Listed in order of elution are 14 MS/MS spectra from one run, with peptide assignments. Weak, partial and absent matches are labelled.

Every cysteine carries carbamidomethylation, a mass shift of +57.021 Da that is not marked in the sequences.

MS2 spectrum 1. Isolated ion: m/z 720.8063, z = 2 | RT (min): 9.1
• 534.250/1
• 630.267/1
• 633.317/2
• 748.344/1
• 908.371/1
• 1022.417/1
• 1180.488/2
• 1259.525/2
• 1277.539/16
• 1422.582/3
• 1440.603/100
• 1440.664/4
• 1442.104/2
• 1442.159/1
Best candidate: YPGTNCDVETER
Confidence in the match: 0.99
Chemical formula: C58H89N17O24S; Calculated monoisotopic mass: 1439.5987 Da; Error: -0.5 ppm; Intensity explained: 93%
Peak assignments: 1440.603 -> precursor, 1277.539 -> y11, 1259.525 -> y11-18, 1180.488 -> y10, 633.317 -> y5, 748.344 -> y6, 1022.417 -> y8, 908.371 -> y7, 534.250 -> y4, 630.267 -> y11-18^2

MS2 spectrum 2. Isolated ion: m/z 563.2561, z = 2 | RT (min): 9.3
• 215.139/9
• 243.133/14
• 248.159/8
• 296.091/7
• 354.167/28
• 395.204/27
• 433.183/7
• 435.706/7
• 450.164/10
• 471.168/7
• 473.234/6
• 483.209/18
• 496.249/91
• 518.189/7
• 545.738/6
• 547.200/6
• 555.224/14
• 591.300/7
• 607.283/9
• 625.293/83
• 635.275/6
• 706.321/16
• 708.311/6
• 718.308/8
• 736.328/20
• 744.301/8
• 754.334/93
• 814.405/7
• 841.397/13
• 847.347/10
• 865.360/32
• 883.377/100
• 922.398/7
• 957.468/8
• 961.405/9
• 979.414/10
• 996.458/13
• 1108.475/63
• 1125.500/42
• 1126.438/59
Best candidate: ELEEETGYR
Confidence in the match: 0.99
Chemical formula: C47H72N12O20; Calculated monoisotopic mass: 1124.4986 Da; Error: -0.8 ppm; Intensity explained: 65%
Peak assignments: 883.377 -> y7, 754.334 -> y6, 496.249 -> y4, 625.293 -> y5, 1125.500 -> precursor, 865.360 -> y7-18, 354.167 -> b3-18, 395.204 -> y3, 736.328 -> y6-18, 483.209 -> b4-18, 243.133 -> b2, 996.458 -> y8, 607.283 -> y5-18, 215.139 -> a2, 433.183 -> y7-18^2
Probably co-isolated: FGSEDVEDTK, 2+, precursor 563.75. Ions: 248.159 -> y2, 591.300 -> y5, 706.321 -> y6, 922.398 -> y8, 979.414 -> y9

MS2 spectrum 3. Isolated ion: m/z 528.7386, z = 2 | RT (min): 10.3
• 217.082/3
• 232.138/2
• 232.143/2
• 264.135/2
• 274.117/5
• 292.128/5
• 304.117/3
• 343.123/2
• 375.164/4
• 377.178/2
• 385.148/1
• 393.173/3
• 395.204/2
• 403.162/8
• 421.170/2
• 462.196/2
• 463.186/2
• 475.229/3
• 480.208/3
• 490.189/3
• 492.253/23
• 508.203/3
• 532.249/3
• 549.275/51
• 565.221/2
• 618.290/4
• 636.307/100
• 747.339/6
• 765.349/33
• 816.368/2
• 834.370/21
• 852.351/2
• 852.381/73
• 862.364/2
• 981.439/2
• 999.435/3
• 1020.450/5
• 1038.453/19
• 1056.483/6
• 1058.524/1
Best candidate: GFSESGPYGR
Confidence in the match: 0.99
Chemical formula: C46H65N13O16; Calculated monoisotopic mass: 1055.4672 Da; Error: -4.3 ppm; Intensity explained: 88%
Peak assignments: 636.307 -> y6, 852.381 -> y8, 549.275 -> y5, 765.349 -> y7, 492.253 -> y4, 834.370 -> y8-18, 403.162 -> b4-18, 747.339 -> y7-18, 274.117 -> b3-18, 292.128 -> b3, 375.164 -> internal GPYG, 618.290 -> y6-18, 532.249 -> y5-17, 999.435 -> y9, 475.229 -> y4-17, 490.189 -> b5-18, 217.082 -> internal SE, 393.173 -> a4, 508.203 -> b5, 480.208 -> a5, 264.135 -> a3, 981.439 -> y9-18, 421.170 -> b4, 395.204 -> y3, 565.221 -> b6, 232.138 -> y2

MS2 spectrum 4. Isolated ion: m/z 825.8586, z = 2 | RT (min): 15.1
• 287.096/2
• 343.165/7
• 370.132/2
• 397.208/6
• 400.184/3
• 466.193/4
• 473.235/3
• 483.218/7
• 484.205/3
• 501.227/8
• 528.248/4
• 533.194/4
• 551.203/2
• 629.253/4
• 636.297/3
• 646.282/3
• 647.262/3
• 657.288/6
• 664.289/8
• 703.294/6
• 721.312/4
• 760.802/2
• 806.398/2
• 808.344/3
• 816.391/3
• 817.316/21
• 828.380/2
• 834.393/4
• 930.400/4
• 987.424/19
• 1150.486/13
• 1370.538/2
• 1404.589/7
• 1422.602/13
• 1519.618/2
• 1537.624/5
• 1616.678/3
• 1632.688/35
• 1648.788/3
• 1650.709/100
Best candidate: IDNGTYGICEMSYK
Confidence in the match: 0.99
Chemical formula: C70H107N17O25S2; Calculated monoisotopic mass: 1649.7065 Da; Error: -2.4 ppm; Intensity explained: 81%
Peak assignments: 1650.709 -> precursor, 817.316 -> y6, 987.424 -> y8, 1422.602 -> y12, 1150.486 -> y9, 664.289 -> b6, 501.227 -> b5, 483.218 -> b5-18, 1404.589 -> y12-18, 343.165 -> b3, 397.208 -> y3, 703.294 -> b7-18, 657.288 -> y5, 1537.624 -> y13, 528.248 -> y4, 834.393 -> b8, 930.400 -> y7, 721.312 -> b7, 400.184 -> b4, 636.297 -> a6, 647.262 -> b6-17, 646.282 -> b6-18, 473.235 -> a5, 816.391 -> b8-18, 484.205 -> b5-17, 1519.618 -> y13-18, 760.802 -> y13-17^2, 287.096 -> internal DNG, 806.398 -> a8

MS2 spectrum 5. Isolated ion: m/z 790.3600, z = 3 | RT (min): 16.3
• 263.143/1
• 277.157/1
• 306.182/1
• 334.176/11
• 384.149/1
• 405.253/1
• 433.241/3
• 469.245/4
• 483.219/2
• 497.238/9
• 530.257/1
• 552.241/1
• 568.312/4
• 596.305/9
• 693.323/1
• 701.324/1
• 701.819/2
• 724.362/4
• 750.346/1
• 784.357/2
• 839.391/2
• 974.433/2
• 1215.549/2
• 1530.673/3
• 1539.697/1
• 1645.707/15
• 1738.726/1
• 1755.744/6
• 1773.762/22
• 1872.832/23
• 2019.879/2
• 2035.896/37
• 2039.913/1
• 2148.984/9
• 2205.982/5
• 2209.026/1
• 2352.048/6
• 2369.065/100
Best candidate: YGIYVQDEANIESHGYYYGK
Confidence in the match: 0.99
Chemical formula: C109H149N25O35; Calculated monoisotopic mass: 2368.0648 Da; Error: -2.8 ppm; Intensity explained: 92%
Peak assignments: 2369.065 -> precursor, 2035.896 -> y17, 1872.832 -> y16, 1773.762 -> y15, 1645.707 -> y14, 334.176 -> b3, 2148.984 -> y18, 497.238 -> b4, 596.305 -> b5, 1755.744 -> y15-18, 2205.982 -> y19, 469.245 -> a4, 724.362 -> b6, 568.312 -> a5, 1530.673 -> y13, 433.241 -> internal GIYV, 839.391 -> b7, 784.357 -> precursor-18^3, 974.433 -> y8, 552.241 -> y9^2, 693.323 -> y5, 750.346 -> y6, 306.182 -> a3, 701.324 -> y12^2, 530.257 -> y4

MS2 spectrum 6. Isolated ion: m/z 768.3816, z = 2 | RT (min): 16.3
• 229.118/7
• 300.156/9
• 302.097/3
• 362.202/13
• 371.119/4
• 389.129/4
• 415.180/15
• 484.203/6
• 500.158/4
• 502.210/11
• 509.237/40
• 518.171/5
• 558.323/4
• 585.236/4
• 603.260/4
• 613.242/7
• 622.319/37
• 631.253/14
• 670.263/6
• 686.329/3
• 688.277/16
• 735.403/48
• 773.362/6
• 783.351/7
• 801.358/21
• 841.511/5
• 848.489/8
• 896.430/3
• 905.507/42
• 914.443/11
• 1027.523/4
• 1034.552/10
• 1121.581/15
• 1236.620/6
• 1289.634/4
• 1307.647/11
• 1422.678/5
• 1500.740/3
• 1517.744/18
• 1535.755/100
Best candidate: LDADSEGLLIM(ox)TNK
Confidence in the match: 0.99
Chemical formula: C64H110N16O25S; Calculated monoisotopic mass: 1534.7549 Da; Error: -4.1 ppm; Intensity explained: 92%
Peak assignments: 1535.755 -> precursor, 735.403 -> y6, 905.507 -> y8, 509.237 -> y4, 622.319 -> y5, 801.358 -> b8, 688.277 -> b7, 415.180 -> b4, 1121.581 -> y10, 631.253 -> b6, 362.202 -> y3, 502.210 -> b5, 1307.647 -> y12, 914.443 -> b9, 1034.552 -> y9, 300.156 -> b3, 848.489 -> y7, 783.351 -> b8-18, 613.242 -> b6-18, 229.118 -> b2, 773.362 -> a8, 1236.620 -> y11, 484.203 -> b5-18, 670.263 -> b7-18, 841.511 -> y8-64, 1422.678 -> y13, 603.260 -> a6, 558.323 -> y5-64, 1289.634 -> y12-18, 1027.523 -> b10, 389.129 -> internal DADS, 302.097 -> internal DAD, 896.430 -> b9-18

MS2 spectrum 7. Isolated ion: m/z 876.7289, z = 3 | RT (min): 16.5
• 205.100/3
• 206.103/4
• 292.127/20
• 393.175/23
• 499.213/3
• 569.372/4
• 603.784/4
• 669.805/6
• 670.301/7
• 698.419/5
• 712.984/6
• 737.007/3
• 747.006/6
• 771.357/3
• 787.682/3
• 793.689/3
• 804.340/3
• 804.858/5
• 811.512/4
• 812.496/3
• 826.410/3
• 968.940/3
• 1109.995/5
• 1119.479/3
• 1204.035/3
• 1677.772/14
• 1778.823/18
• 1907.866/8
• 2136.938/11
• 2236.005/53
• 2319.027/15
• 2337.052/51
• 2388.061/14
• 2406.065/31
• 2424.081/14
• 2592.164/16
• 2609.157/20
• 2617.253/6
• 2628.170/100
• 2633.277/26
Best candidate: DKQGSTADGHINNPELTEDNVTSW
Confidence in the match: 0.90
Chemical formula: C109H166N32O44; Calculated monoisotopic mass: 2627.1736 Da; Error: -3.3 ppm; Intensity explained: 73%
Peak assignments: 2628.170 -> precursor, 2236.005 -> b21, 2337.052 -> b22, 2406.065 -> b23-18, 393.175 -> y3, 292.127 -> y2, 1778.823 -> b17, 2319.027 -> b22-18, 1677.772 -> b16, 2424.081 -> b23, 2136.938 -> b20, 1907.866 -> b18, 670.301 -> b13^2 iso1, 669.805 -> b13^2, 1109.995 -> b21-17^2, 206.103 -> b4-18^2, 499.213 -> b10^2, 1204.035 -> b23-17^2

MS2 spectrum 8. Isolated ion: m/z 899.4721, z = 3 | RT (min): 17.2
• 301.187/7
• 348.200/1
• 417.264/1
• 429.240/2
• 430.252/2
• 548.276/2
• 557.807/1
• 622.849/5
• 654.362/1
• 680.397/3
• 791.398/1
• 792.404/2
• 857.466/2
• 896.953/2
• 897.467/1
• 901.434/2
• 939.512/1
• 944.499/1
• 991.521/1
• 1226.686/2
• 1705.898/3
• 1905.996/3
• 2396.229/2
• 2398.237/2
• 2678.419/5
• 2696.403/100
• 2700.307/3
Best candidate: EALPHLKPGTSIITCSSIQAYQPGK
Confidence in the match: 0.90
Chemical formula: C119H194N32O37S; Calculated monoisotopic mass: 2695.4003 Da; Error: -2.2 ppm; Intensity explained: 83%
Peak assignments: 2696.403 -> precursor, 301.187 -> y3, 622.849 -> b12^2, 1905.996 -> b18, 1705.898 -> b16, 2396.229 -> b22, 548.276 -> b5, 1226.686 -> b12-18, 896.953 -> b17^2, 429.240 -> y4, 791.398 -> y7, 991.521 -> y9, 944.499 -> b18-18^2, 557.807 -> b11-17^2

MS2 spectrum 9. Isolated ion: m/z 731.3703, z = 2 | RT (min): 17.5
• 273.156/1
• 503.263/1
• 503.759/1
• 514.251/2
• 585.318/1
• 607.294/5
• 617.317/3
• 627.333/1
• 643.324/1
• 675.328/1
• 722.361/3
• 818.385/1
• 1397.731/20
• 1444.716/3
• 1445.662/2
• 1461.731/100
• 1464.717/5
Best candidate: LDVEGILDEM(ox)RR
Confidence in the match: 0.90
Chemical formula: C60H104N18O22S; Calculated monoisotopic mass: 1460.7293 Da; Error: -2.2 ppm; Intensity explained: 78%
Peak assignments: 1461.731 -> precursor, 607.294 -> y4, 617.317 -> y10^2, 722.361 -> precursor-18^2, 514.251 -> b5, 585.318 -> y10-64^2, 627.333 -> b6, 503.263 -> y8^2, 818.385 -> y6-17

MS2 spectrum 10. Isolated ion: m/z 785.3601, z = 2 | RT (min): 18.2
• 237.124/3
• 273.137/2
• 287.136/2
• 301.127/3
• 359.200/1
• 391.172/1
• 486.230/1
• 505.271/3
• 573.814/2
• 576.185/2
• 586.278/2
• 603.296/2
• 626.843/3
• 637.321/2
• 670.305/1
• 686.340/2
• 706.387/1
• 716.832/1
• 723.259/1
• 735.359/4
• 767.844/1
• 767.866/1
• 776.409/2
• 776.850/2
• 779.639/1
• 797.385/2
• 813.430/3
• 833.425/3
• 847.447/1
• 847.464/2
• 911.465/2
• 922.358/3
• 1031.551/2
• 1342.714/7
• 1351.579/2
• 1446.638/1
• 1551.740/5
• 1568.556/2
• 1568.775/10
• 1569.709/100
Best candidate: HYCDFPTLFNGAK
Confidence in the match: 0.90
Chemical formula: C72H100N18O20S; Calculated monoisotopic mass: 1568.7082 Da; Error: -1.6 ppm; Intensity explained: 59%
Peak assignments: 1569.709 -> precursor, 301.127 -> b2, 273.137 -> a2, 576.185 -> b4, 847.464 -> y8, 776.850 -> precursor-17^2, 723.259 -> b5, 716.832 -> y12^2

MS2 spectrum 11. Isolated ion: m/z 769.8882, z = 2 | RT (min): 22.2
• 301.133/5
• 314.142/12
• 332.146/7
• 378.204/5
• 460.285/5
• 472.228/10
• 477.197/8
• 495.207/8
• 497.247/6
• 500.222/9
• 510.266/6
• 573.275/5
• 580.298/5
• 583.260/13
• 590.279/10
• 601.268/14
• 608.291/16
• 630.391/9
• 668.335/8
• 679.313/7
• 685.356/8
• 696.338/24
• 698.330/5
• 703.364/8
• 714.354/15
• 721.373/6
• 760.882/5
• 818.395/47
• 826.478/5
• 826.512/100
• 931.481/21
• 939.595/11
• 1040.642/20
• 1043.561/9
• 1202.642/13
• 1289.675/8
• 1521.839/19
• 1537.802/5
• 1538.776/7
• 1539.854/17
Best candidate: TETYILPSWICR
Confidence in the match: 0.90
Chemical formula: C70H107N17O20S; Calculated monoisotopic mass: 1537.7599 Da; Error: +1.3 ppm; Intensity explained: 28%
Peak assignments: 818.395 -> y6, 931.481 -> y7, 608.291 -> b5, 590.279 -> b5-18, 703.364 -> b6-18, 477.197 -> b4-18, 495.207 -> b4, 332.146 -> b3, 721.373 -> b6, 760.882 -> precursor-18^2, 378.204 -> internal TYI, 580.298 -> a5
Probably co-isolated: AQNWTIPVGITIAR, 2+, precursor 770.43. Ions: 460.285 -> y4, 500.222 -> b4, 601.268 -> b5, 630.391 -> y6, 714.354 -> b6, 826.512 -> y8, 939.595 -> y9, 1040.642 -> y10

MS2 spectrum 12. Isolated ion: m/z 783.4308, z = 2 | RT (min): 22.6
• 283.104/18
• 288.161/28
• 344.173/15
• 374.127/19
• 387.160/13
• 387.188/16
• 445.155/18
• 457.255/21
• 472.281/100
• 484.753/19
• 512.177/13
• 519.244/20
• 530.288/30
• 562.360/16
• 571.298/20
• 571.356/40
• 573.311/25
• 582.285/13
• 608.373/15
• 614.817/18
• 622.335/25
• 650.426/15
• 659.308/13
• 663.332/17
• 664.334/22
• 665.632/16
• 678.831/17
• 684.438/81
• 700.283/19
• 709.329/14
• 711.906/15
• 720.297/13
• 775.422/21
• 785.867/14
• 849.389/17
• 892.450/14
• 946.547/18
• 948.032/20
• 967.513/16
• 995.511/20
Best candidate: SGDQGPLNIIVSPLR
Confidence in the match: 0.60
Peak assignments: 472.281 -> y4, 684.438 -> y6, 571.356 -> y5, 995.511 -> b10, 650.426 -> internal PLNIIV

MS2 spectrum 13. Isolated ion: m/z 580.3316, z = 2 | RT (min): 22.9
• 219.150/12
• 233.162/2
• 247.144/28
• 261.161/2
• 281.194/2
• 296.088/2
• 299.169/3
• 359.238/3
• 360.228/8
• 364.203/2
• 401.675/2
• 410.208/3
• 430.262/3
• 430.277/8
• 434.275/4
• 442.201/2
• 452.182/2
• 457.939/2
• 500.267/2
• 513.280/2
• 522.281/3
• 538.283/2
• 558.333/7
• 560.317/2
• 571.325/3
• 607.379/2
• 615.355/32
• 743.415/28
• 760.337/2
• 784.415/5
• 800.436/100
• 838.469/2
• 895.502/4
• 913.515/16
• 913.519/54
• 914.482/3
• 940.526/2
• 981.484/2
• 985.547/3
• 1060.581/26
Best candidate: VFIGQGQAIAR
Confidence in the match: 0.99
Chemical formula: C52H86N16O14; Calculated monoisotopic mass: 1158.6509 Da; Error: -2.0 ppm; Intensity explained: 83%
Peak assignments: 800.436 -> y8, 913.519 -> y9, 615.355 -> y6, 743.415 -> y7, 247.144 -> b2, 1060.581 -> y10, 219.150 -> a2, 360.228 -> b3, 430.277 -> y4, 558.333 -> y5, 299.169 -> internal IGQ, 571.325 -> precursor-18^2, 522.281 -> y10-17^2, 985.547 -> b10, 359.238 -> y3, 233.162 -> internal FI-28, 261.161 -> internal FI

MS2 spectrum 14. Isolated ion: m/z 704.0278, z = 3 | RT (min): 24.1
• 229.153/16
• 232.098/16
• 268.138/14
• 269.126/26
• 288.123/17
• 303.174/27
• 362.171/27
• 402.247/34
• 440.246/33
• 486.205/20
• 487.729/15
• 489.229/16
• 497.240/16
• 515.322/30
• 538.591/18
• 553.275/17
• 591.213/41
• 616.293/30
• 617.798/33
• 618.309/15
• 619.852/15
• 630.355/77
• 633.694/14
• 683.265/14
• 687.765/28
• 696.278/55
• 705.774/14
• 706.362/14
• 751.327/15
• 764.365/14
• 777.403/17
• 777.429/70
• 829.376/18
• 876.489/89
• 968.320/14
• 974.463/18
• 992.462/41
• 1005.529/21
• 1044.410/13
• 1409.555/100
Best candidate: ISAETNFTQIEVFDIVQR
Confidence in the match: 0.99
Chemical formula: C94H148N24O31; Calculated monoisotopic mass: 2109.0742 Da; Error: -6.0 ppm; Intensity explained: 41%
Peak assignments: 876.489 -> y7, 630.355 -> y5, 777.429 -> y6, 992.462 -> b9, 402.247 -> y3, 515.322 -> y4, 616.293 -> b6, 303.174 -> y2, 362.171 -> internal VFD, 1005.529 -> y8, 974.463 -> b9-18

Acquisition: Sample species: Akkermansia muciniphila ATCC BAA-835. Recorded for this sample: strain: ATCC BAA-835; treatment: monoculture; medium: BHI base medium; material: cell pellet; time: 24 h. Digested with trypsin. The instrument was timsTOF Pro.